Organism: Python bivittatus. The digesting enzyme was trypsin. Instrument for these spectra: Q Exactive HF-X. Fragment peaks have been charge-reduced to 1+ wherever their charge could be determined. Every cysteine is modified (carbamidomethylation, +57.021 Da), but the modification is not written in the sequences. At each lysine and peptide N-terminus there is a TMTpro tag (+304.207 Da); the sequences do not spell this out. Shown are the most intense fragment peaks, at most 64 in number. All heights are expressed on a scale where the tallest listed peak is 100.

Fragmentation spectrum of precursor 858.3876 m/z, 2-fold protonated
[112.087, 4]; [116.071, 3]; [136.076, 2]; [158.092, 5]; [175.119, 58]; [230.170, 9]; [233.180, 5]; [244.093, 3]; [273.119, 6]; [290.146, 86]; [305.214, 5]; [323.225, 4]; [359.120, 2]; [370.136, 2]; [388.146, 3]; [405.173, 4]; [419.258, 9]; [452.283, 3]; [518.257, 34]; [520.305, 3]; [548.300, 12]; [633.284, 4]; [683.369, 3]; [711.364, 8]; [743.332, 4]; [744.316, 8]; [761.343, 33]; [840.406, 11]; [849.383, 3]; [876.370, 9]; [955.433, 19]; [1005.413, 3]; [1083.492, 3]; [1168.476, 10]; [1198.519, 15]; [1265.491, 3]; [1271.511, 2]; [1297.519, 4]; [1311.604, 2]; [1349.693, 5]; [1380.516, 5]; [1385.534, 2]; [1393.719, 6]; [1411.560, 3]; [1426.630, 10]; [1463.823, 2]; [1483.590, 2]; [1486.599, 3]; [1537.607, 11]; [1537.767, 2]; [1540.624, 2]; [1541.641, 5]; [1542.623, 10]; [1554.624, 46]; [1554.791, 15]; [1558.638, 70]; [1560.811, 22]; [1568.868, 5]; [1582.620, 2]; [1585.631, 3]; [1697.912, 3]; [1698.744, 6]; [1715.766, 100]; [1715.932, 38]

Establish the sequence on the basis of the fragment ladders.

At charge 2+, a precursor m/z of 858.3876 gives a neutral mass of 1714.761 Da.

y series, read from the C-terminus, starting from water plus a proton (19.018):
y1 175.119: +156.101 = R
y2 290.146: +115.027 = D
y3 405.173: +115.027 = D
y4 518.257: +113.084 = L/I
y5 633.284: +115.027 = D
y6 761.343: +128.059 = Q
y7 876.370: +115.027 = D
y8 1005.413: +129.043 = E
y9 1168.476: +163.063 = Y
y10 1297.519: +129.043 = E
Spacing between the final y ion and MH+: 418.25 = N with the terminal +304.21

b ladder from the N-terminus, baseline proton = 1.007:
b1 419.258: +418.251 = N with the terminal +304.21
b2 548.300: +129.042 = E
b3 711.364: +163.064 = Y
b4 840.406: +129.042 = E
b5 955.433: +115.027 = D
b6 1083.492: +128.059 = Q
b7 1198.519: +115.027 = D
b8 1311.604: +113.085 = L/I
b9 1426.630: +115.026 = D
The whole peptide (MH+ - H2O) lies 271.13 above the last b ion, matching maybe D + R; order not shown

This spectrum was matched to NEYEDQDLDDR, which has a computed mass of 1714.761 Da. The steps do not tell L from I, so the letters chosen there are not shown by the ladders.

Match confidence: 99%
Peak annotations:
  112.087 Imm-R-NH3
  136.076 Imm-Y
  158.092 y1-NH3
  175.119 y1
  244.093 internal DQ
  273.119 y2-NH3
  290.146 y2
  305.214 whole tag
  359.120 internal DQD
  388.146 y3-NH3
  405.173 y3
  419.258 b1
  518.257 y4
  520.305 a2
  548.300 b2
  633.284 y5
  683.369 a3
  711.364 b3
  743.332 y6-H2O
  744.316 y6-NH3
  761.343 y6
  840.406 b4
  849.383 prec-H2O²⁺
  876.370 y7
  955.433 b5
  1005.413 y8
  1083.492 b6
  1168.476 y9
  1198.519 b7
  1297.519 y10
  1311.604 b8
  1426.630 b9
  1715.766 prec